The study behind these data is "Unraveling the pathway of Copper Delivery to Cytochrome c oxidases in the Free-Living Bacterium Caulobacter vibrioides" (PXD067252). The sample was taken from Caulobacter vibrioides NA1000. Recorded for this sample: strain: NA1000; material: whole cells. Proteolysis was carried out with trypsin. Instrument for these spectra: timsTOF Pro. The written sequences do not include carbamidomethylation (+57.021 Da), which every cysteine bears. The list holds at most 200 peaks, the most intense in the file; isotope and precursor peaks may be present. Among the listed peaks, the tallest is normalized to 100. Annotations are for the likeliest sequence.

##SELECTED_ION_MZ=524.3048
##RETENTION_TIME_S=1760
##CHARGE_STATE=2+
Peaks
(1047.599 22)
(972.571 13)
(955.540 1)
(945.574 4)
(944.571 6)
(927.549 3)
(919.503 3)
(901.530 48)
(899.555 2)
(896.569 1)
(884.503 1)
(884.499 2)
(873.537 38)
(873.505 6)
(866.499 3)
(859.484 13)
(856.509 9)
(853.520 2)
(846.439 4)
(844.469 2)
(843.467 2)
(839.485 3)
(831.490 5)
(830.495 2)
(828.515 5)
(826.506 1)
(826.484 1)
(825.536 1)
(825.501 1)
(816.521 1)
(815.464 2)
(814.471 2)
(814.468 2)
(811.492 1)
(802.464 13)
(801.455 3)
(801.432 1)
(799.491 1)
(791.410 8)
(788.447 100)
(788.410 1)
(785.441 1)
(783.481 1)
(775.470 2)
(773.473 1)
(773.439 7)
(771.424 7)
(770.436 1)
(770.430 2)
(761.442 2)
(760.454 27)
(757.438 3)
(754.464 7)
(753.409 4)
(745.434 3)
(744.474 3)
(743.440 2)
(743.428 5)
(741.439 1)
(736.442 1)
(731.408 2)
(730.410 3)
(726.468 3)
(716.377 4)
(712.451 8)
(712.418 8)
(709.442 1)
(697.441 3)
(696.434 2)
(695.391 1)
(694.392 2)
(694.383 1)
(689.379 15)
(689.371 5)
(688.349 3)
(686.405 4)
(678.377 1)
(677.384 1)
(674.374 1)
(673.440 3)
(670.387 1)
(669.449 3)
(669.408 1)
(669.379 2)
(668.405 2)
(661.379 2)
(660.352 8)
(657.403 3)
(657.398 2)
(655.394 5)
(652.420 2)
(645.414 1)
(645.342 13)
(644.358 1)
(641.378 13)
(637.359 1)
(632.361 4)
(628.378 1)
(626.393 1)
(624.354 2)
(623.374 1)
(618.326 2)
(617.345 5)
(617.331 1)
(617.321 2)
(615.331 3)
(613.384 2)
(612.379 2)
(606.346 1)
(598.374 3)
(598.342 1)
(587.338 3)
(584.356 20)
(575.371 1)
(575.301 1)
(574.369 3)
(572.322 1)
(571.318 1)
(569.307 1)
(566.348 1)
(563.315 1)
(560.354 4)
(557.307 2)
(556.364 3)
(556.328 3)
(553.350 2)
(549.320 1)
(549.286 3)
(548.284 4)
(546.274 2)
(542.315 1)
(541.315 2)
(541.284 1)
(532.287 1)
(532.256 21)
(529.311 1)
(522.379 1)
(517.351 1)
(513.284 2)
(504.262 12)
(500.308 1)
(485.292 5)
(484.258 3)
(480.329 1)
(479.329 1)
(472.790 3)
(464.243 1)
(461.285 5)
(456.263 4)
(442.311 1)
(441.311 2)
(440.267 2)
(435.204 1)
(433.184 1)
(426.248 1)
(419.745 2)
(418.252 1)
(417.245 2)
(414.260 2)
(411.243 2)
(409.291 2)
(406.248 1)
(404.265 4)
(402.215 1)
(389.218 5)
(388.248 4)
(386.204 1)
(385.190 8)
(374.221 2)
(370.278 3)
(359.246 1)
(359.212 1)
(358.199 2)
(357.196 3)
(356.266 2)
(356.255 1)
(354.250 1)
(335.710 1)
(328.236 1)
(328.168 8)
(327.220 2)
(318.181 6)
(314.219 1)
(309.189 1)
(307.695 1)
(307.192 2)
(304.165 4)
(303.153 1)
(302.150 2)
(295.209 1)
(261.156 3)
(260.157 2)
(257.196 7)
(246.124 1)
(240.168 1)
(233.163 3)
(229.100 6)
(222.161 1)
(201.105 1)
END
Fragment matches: b2-NH3 at 240.168, b2 at 257.196, y3 at 260.157, internal VGF at 304.165, internal GFI at 318.181, internal PMV at 328.168, b3 at 354.250, internal KPM at 357.196, internal PMVG at 385.190, y4-H2O at 389.218, internal VGFI at 417.245, internal VGFI M+1 at 418.252, internal MVGF at 435.204, internal KPMV at 456.263, b4 at 485.292, internal PMVGF at 532.256, a5 at 556.364, y6 at 563.315, b5-H2O at 566.348, b5 at 584.356, a6 at 613.384, b6-NH3 at 624.354, b6 at 641.378, internal PMVGFI at 645.342, a7 at 760.454, b7-H2O at 770.430, b7-NH3 at 771.424, b7 at 788.447, y8 at 791.410, a8 at 873.537, b8-NH3 at 884.499, b8 at 901.530, y9 at 919.503, a9 at 944.571, a9 M+1 at 945.574, b9-NH3 at 955.540, b9 at 972.571, p at 1047.599
Top hit: KKPMVGFIAG [99%]
Modified residues: none
Chemical formula: C49H82N12O11S
Theoretical neutral mass: 1046.5947 Da
Error: +0.4 ppm
Backbone bonds with an ion: 9 of 9
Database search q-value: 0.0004
Protein: Succinate--CoA ligase [ADP-forming] subunit alpha (sucD, A0A0H3C3C4)
Species: Caulobacter vibrioides
Measured neutral mass: 1046.595 Da
Peptide ends: one end was not made by the enzyme